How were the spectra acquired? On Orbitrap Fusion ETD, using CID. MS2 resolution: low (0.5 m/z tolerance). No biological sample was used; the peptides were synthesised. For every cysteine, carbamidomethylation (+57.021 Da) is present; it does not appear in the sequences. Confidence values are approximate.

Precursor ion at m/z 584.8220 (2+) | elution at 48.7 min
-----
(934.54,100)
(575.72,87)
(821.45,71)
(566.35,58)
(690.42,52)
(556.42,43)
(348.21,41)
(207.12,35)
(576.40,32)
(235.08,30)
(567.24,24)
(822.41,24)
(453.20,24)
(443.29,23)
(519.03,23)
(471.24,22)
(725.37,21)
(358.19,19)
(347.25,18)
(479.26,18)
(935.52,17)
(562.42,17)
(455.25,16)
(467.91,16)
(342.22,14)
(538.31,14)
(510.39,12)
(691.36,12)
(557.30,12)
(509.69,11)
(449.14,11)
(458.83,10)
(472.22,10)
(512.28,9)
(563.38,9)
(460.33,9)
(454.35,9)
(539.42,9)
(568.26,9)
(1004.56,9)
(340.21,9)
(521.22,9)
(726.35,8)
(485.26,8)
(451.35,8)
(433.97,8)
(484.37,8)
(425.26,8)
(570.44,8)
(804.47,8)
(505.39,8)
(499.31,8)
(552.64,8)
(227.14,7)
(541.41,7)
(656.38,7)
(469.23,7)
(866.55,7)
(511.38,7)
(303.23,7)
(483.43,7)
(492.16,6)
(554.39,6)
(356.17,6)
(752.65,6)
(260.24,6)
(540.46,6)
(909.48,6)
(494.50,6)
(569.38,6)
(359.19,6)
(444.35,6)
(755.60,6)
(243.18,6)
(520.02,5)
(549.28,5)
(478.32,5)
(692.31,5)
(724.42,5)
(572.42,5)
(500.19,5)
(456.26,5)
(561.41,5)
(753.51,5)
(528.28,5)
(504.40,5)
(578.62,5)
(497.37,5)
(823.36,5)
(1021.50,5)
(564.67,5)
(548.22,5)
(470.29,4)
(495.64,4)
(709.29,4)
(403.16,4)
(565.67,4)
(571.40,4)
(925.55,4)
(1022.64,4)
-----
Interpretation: FSLMTELSIK - 99%
Modified residues: none
Chemical formula: C53H89N11O16S
Mass error: +7.3 ppm
Backbone bonds with an ion: 7 of 9
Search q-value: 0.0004
Residues the ladder does not order: T5-E6, I9-K10
Peak identities: 260.24 (y2); 347.25 (y3); 460.33 (y4); 690.42 (y6); 821.45 (y7); 934.54 (y8); 467.91 (y8²⁺); 1021.50 (y9); 235.08 (b2); 348.21 (b3); 479.26 (b4); 709.29 (b6); 909.48 (b8); 243.18 (y2-NH3); 443.29 (y4-NH3); 572.42 (y5-NH3); 207.12 (a2); 804.47 (y7-NH3 or b7-H2O); 1004.56 (b9-H2O or y9-NH3); 575.72 (precursor-H2O²⁺); 444.35 (y4-NH3 M+1); 935.52 (y8 M+1)